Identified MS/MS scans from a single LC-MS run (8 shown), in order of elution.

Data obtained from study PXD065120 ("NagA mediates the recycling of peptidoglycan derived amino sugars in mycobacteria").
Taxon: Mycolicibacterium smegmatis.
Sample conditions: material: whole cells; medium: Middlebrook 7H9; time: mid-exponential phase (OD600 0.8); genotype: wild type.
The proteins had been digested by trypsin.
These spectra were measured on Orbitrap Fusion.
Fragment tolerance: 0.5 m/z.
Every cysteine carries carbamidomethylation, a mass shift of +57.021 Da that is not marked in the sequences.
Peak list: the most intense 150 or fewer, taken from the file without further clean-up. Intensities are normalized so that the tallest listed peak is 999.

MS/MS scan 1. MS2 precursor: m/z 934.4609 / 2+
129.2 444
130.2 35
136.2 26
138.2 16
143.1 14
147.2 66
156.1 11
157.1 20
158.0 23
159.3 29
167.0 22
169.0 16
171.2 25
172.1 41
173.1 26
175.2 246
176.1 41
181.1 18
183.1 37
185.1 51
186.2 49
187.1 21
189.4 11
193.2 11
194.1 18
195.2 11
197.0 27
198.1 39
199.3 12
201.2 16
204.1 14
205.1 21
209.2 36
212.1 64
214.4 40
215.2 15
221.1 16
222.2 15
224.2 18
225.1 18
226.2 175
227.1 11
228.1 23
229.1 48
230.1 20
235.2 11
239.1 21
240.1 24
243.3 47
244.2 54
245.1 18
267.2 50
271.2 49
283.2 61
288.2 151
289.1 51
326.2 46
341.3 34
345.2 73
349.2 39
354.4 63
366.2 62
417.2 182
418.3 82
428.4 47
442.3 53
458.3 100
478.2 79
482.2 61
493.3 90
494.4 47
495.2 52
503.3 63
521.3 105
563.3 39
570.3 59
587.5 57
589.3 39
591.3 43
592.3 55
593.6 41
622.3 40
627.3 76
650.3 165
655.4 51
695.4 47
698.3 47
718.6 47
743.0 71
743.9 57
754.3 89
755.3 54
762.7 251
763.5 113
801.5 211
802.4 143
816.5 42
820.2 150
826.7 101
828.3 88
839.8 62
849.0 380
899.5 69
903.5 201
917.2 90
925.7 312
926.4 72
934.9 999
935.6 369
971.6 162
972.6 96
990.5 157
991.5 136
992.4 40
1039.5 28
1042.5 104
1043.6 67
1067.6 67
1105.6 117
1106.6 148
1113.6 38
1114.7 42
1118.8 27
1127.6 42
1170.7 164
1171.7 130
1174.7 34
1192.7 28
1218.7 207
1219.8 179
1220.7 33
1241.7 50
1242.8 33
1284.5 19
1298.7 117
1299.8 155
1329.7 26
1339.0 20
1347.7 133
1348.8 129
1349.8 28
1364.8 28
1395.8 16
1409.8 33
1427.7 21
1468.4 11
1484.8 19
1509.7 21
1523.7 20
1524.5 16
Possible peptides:
#1 ATGPGHELDSSGTAEALVR, 98%
Molecular formula: C77H126N24O30
Peaks accounted for: 157.1 [y1-H2O]; 158.0 [y1-NH3]; 173.1 [b2]; 175.2 [y1]; 212.1 [b3-H2O]; 366.2 [b5-H2O]; 458.3 [y4]; 493.3 [a6]; 503.3 [b6-H2O]; 521.3 [b6]; 587.5 [y5]; 622.3 [a7]; 650.3 [b7]; 743.0 [y14^2]; 816.5 [y8]; 820.2 [y16^2]; 903.5 [y9]; 925.7 [precursor-H2O^2]; 990.5 [y10]; 1105.6 [y11]; 1218.7 [y12]; 1219.8 [y12 iso1]; 1329.7 [y13-H2O]; 1347.7 [y13]; 1348.8 [y13 iso1]; 1484.8 [y14]

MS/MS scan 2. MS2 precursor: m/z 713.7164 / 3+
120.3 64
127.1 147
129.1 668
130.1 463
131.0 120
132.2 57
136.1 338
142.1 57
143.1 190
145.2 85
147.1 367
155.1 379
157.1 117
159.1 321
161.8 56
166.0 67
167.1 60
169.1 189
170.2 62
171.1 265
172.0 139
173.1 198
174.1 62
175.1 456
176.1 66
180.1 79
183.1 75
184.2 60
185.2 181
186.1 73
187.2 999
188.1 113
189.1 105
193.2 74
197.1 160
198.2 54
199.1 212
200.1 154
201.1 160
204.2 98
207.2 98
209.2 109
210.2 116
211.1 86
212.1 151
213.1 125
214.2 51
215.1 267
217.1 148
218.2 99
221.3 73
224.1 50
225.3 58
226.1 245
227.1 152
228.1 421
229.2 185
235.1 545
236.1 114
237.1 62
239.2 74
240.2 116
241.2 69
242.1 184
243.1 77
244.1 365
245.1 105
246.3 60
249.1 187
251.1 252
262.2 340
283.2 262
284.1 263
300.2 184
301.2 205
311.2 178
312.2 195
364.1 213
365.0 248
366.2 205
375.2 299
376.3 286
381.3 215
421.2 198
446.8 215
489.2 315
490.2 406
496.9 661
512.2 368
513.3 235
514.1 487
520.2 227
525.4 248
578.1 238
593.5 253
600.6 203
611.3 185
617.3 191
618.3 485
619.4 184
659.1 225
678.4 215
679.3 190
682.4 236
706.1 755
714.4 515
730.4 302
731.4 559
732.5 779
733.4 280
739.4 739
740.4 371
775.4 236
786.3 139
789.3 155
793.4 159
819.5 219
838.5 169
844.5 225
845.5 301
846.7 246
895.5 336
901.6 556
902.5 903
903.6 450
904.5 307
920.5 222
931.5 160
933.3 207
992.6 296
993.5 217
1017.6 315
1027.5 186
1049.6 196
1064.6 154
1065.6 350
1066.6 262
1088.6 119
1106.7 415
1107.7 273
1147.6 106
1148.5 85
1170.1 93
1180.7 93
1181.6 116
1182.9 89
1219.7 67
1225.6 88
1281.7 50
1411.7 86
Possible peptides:
#1 TIPHEVGWIGGPGVGAVHLDK, 99%
Molecular formula: C98H151N27O27
Peaks accounted for: 129.1 [y1-H2O]; 147.1 [y1]; 159.1 [Imm-W]; 187.2 [a2]; 197.1 [b2-H2O]; 215.1 [b2]; 225.3 [b4^2]; 262.2 [y2]; 284.1 [a3]; 312.2 [b3]; 375.2 [y3]; 496.9 [y10^2]; 512.2 [y4]; 525.4 [y11^2]; 611.3 [y5]; 682.4 [y6]; 739.4 [y7]; 740.4 [y7 iso1]; 838.5 [y8]; 895.5 [y9]; 920.5 [b8]; 992.6 [y10]; 993.5 [y10 iso1]; 1049.6 [y11]; 1106.7 [y12]; 1107.7 [y12 iso1]; 1147.6 [b11]; 1148.5 [b11 iso1]; 1219.7 [y13]

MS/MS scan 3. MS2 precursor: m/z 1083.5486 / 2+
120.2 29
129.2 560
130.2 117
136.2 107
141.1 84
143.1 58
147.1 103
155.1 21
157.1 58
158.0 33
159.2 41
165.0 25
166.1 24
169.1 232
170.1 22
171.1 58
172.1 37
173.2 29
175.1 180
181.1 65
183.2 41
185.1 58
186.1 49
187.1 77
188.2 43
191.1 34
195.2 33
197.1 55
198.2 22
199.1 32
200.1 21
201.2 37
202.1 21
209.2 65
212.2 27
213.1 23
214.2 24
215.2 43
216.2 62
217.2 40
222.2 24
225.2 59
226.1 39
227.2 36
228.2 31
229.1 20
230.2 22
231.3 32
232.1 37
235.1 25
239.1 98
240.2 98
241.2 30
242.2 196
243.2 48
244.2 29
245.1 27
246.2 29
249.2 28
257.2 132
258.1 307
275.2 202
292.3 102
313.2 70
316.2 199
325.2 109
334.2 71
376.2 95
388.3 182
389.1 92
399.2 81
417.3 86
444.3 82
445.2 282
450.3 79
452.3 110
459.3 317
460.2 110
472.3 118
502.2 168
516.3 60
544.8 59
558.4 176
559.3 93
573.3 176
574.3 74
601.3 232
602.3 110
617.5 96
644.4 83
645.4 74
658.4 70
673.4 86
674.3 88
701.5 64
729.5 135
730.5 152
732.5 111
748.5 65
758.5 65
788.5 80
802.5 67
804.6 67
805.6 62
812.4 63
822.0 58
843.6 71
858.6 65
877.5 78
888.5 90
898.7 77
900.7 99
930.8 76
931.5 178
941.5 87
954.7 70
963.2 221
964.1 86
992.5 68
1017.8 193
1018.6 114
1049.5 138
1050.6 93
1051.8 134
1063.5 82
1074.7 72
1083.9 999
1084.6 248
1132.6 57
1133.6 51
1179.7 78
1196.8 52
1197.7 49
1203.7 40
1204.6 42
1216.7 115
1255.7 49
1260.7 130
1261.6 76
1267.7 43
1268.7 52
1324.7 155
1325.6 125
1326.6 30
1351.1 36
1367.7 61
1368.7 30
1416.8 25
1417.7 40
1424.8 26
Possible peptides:
#1 LKPAFEGVGAM[+15.9949]GGFDDVALQK, 99%
Molecular formula: C97H152N24O30S
Peaks accounted for: 120.2 [Imm-F]; 129.2 [y1-H2O]; 147.1 [y1]; 214.2 [a2]; 225.2 [b2-NH3]; 242.2 [b2]; 258.1 [y2-NH3]; 275.2 [y2]; 388.3 [y3]; 459.3 [y4]; 460.2 [y4 iso1]; 558.4 [y5]; 658.4 [a6]; 673.4 [y6]; 788.5 [y7]; 963.2 [y19^2]; 992.5 [y9]; 1049.5 [y10]; 1050.6 [y10 iso1]; 1074.7 [precursor-H2O^2]; 1267.7 [y12]; 1324.7 [y13]; 1325.6 [y13 iso1]

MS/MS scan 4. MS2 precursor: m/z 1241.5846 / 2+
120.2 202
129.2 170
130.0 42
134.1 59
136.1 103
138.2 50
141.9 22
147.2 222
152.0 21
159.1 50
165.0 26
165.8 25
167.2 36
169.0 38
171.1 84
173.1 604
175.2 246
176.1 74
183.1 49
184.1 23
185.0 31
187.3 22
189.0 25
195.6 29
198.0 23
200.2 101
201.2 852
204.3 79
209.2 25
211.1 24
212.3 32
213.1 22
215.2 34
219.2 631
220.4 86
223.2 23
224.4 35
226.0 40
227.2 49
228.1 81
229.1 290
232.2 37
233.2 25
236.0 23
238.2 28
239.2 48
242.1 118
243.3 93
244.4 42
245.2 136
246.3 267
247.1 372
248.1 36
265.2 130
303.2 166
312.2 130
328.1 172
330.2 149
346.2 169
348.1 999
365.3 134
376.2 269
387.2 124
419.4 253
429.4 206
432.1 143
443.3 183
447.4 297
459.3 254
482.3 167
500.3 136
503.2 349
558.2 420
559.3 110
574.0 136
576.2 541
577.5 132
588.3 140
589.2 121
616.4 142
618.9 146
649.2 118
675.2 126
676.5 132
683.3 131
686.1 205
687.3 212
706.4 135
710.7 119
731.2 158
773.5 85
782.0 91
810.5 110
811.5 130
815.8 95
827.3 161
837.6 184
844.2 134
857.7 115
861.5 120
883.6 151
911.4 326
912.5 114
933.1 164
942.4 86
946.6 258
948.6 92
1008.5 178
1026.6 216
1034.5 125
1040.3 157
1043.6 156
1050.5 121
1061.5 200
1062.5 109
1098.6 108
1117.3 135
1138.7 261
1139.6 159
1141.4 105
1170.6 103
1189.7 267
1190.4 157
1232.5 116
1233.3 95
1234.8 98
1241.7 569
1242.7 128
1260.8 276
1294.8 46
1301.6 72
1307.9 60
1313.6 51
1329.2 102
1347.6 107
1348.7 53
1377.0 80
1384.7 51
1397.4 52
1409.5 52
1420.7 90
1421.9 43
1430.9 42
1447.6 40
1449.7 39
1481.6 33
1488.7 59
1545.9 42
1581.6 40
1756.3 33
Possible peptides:
#1 TVFVEVDEDTSAYDTGHIEGAVK, 99%
Molecular formula: C108H164N26O41
Peaks accounted for: 120.2 [Imm-F]; 129.2 [y1-H2O]; 136.1 [Imm-Y]; 147.2 [y1]; 173.1 [a2]; 183.1 [b2-H2O]; 201.2 [b2]; 246.3 [y2]; 330.2 [b3-H2O]; 348.1 [b3]; 419.4 [a4]; 447.4 [b4]; 503.2 [y5]; 558.2 [b5-H2O]; 559.3 [b5-H2O iso1]; 576.2 [b5]; 616.4 [y6]; 810.5 [y8]; 911.4 [y9]; 912.5 [y9 iso1]; 1026.6 [y10]; 1034.5 [b9]; 1189.7 [y11]; 1260.8 [y12]; 1347.6 [y13]; 1348.7 [y13 iso1]; 1430.9 [y14-H2O]; 1545.9 [y15-H2O]

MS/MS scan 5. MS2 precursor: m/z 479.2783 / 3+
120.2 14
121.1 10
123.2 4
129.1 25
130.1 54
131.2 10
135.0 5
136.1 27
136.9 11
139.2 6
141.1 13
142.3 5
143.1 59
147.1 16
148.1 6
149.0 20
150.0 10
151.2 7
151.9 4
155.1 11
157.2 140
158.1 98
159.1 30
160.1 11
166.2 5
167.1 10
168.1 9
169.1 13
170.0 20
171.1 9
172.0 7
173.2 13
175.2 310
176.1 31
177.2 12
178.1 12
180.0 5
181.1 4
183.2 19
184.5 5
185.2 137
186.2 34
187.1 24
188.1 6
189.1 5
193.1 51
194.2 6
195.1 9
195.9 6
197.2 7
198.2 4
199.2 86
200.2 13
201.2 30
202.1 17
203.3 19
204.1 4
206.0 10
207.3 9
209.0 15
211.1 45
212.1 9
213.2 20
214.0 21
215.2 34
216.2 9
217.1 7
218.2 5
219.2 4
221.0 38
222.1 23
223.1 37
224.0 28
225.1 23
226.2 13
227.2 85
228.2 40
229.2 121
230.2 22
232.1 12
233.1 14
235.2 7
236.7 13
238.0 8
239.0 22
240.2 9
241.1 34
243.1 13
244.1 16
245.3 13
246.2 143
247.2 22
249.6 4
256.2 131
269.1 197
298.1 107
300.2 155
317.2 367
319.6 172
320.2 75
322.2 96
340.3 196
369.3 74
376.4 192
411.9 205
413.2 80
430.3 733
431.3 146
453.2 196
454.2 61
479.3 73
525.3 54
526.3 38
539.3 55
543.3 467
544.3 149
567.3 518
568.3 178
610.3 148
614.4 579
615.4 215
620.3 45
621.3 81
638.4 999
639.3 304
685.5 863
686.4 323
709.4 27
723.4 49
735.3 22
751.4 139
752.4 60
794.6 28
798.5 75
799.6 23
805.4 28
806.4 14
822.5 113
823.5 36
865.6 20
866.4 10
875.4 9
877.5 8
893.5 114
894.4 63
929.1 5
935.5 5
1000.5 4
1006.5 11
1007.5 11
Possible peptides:
#1 HMALNALAALLAAR, 99%
Molecular formula: C63H110N20O16S
Peaks accounted for: 157.2 [y1-H2O]; 175.2 [y1]; 227.2 [b4^2]; 229.2 [y2-NH3]; 241.1 [a2]; 246.2 [y2]; 269.1 [b2]; 300.2 [y3-NH3]; 317.2 [y3]; 319.6 [b6^2]; 322.2 [b3-H2O]; 340.3 [b3]; 376.4 [b7^2]; 411.9 [b8^2]; 430.3 [y4]; 431.3 [y4 iso1]; 453.2 [b4]; 454.2 [b4 iso1]; 539.3 [a5]; 543.3 [y5]; 544.3 [y5 iso1]; 567.3 [b5]; 568.3 [b5 iso1]; 614.4 [y6]; 615.4 [y6 iso1]; 620.3 [b6-H2O]; 621.3 [b6-NH3]; 638.4 [b6]; 639.3 [b6 iso1]; 685.5 [y7]; 686.4 [y7 iso1]; 751.4 [b7]; 752.4 [b7 iso1]; 798.5 [y8]; 799.6 [y8 iso1]; 805.4 [b8-NH3]; 806.4 [b8-NH3 iso1]; 822.5 [b8]; 823.5 [b8 iso1]; 893.5 [b9]; 894.4 [b9 iso1]

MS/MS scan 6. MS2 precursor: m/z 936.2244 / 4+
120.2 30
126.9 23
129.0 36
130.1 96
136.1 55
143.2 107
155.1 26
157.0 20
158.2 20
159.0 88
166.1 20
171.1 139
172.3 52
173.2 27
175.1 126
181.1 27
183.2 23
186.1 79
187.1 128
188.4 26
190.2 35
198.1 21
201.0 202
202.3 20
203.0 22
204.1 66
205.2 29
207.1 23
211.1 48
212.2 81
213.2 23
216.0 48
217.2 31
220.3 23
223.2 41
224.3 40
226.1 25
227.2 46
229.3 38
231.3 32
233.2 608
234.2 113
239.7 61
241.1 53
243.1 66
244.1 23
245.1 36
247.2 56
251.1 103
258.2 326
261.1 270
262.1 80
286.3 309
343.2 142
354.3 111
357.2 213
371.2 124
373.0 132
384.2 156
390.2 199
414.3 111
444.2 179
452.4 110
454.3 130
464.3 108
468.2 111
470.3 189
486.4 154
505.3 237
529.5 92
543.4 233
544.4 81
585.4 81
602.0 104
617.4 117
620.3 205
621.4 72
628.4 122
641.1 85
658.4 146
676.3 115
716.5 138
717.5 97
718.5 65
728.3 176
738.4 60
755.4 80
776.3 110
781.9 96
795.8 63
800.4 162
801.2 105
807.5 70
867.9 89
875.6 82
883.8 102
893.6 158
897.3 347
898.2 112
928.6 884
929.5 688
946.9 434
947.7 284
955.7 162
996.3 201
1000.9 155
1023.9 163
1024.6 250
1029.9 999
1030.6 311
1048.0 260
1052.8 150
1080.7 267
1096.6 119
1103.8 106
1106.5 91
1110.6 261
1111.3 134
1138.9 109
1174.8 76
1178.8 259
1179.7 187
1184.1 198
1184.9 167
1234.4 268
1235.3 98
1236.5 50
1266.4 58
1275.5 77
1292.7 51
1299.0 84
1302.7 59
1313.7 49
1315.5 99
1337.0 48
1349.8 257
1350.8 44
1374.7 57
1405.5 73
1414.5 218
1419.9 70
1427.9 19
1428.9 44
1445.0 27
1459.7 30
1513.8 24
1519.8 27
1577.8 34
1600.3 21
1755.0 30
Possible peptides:
#1 VADAEGIPYEDDTFDLVVGHAVLHHIPDVELSLR, 99%
Molecular formula: C168H257N43O54
Peaks accounted for: 120.2 [Imm-F]; 136.1 [Imm-Y]; 143.2 [a2]; 158.2 [y1-NH3]; 171.1 [b2]; 175.1 [y1]; 258.2 [a3]; 286.3 [b3]; 357.2 [b4]; 486.4 [b5]; 543.4 [b6]; 544.4 [b6 iso1]; 617.4 [y5]; 628.4 [a7]; 716.5 [y6]; 897.3 [y16^2]; 928.6 [y8]; 946.9 [y17^2]; 996.3 [y18^2]; 1024.6 [y9-NH3]; 1029.9 [y27^3]; 1052.8 [y19^2]; 1110.6 [y20^2]; 1178.8 [y10]; 1179.7 [y10 iso1]; 1184.1 [y21^2]; 1234.4 [y22^2]; 1275.5 [b12]; 1428.9 [y12]; 1513.8 [b28^2]; 1600.3 [y28^2]

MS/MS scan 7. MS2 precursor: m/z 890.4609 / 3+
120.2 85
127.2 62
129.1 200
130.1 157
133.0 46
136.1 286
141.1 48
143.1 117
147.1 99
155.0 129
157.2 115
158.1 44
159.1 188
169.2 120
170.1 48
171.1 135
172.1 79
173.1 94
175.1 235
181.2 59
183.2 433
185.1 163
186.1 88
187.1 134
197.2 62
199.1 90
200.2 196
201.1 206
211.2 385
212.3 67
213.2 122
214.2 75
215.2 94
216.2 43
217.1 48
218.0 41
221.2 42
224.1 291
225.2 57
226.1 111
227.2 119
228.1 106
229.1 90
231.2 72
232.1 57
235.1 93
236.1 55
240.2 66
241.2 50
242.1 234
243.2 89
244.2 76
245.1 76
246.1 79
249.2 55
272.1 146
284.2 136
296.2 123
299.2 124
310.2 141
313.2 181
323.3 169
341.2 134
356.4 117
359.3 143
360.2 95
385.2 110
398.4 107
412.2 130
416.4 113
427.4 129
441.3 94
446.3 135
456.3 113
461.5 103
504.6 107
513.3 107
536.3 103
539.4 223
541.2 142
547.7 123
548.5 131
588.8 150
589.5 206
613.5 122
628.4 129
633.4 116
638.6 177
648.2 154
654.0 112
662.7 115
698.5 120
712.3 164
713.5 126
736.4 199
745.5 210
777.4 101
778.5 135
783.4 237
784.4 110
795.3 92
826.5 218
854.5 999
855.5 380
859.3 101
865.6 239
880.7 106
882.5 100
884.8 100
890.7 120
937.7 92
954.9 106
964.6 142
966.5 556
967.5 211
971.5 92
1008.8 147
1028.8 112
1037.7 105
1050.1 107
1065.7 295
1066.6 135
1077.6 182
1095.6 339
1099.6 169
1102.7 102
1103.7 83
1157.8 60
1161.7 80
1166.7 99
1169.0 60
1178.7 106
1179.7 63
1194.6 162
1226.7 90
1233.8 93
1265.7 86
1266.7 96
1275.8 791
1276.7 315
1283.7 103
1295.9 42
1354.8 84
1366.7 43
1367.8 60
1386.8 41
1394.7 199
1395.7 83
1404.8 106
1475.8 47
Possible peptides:
#1 RPSWNAAAPGSVAEPLVTEFTEALR, 99%
Molecular formula: C119H185N33O37
Peaks accounted for: 120.2 [Imm-F]; 129.1 [a1]; 157.2 [y1-H2O]; 159.1 [Imm-W]; 175.1 [y1]; 313.2 [a3]; 323.3 [b3-H2O]; 341.2 [b3]; 359.3 [y3]; 548.5 [b11^2]; 633.4 [b13^2]; 712.3 [b6]; 736.4 [y6]; 783.4 [b7]; 784.4 [b7 iso1]; 826.5 [a8]; 854.5 [b8]; 855.5 [b8 iso1]; 865.6 [y7]; 966.5 [y8]; 967.5 [y8 iso1]; 1065.7 [y9]; 1066.6 [y9 iso1]; 1077.6 [b11-H2O]; 1095.6 [b11]; 1161.7 [y10-NH3]; 1178.7 [y10]; 1179.7 [y10 iso1]; 1194.6 [b12]; 1265.7 [b13]; 1275.8 [y11]; 1276.7 [y11 iso1]; 1386.8 [y12-H2O]; 1394.7 [b14]; 1395.7 [b14 iso1]; 1404.8 [y12]; 1475.8 [y13]

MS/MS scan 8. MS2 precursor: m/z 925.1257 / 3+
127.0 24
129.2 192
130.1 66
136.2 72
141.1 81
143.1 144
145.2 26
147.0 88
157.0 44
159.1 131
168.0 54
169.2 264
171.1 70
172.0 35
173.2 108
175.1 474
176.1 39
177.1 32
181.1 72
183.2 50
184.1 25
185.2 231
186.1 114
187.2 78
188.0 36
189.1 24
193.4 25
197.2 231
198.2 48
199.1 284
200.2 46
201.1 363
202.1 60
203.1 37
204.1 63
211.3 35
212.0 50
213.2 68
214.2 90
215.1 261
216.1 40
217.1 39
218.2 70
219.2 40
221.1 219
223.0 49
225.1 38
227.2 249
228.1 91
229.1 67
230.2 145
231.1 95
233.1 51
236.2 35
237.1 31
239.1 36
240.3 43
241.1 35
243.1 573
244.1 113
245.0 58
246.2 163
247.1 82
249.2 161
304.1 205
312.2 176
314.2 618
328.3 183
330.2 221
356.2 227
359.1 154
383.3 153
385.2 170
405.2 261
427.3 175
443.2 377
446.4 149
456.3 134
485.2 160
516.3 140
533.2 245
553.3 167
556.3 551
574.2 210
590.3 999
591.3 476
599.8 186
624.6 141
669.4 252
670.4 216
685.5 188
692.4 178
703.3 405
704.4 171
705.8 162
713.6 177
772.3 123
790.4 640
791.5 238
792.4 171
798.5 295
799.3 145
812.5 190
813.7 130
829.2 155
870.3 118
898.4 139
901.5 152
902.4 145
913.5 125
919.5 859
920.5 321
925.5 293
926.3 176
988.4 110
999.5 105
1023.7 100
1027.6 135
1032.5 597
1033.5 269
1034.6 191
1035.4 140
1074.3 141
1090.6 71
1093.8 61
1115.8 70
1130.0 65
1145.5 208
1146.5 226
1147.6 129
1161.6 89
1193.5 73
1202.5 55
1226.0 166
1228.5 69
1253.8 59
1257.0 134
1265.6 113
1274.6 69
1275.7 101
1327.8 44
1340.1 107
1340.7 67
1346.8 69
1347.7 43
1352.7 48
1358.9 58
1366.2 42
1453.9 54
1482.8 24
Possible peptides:
#1 IEAELLELDDESAAELLESIGQTER, 99%
Molecular formula: C117H193N29O48
Peaks accounted for: 175.1 [y1]; 215.1 [a2]; 225.1 [b2-H2O]; 243.1 [b2]; 304.1 [y2]; 314.2 [b3]; 405.2 [y3]; 443.2 [b4]; 533.2 [y4]; 556.3 [b5]; 590.3 [y5]; 591.3 [y5 iso1]; 669.4 [b6]; 703.3 [y6]; 704.4 [y6 iso1]; 790.4 [y7]; 791.5 [y7 iso1]; 798.5 [b7]; 799.3 [b7 iso1]; 901.5 [y8-H2O]; 919.5 [y8]; 920.5 [y8 iso1]; 988.4 [y18^2]; 1032.5 [y9]; 1033.5 [y9 iso1]; 1145.5 [y10]; 1274.6 [y11]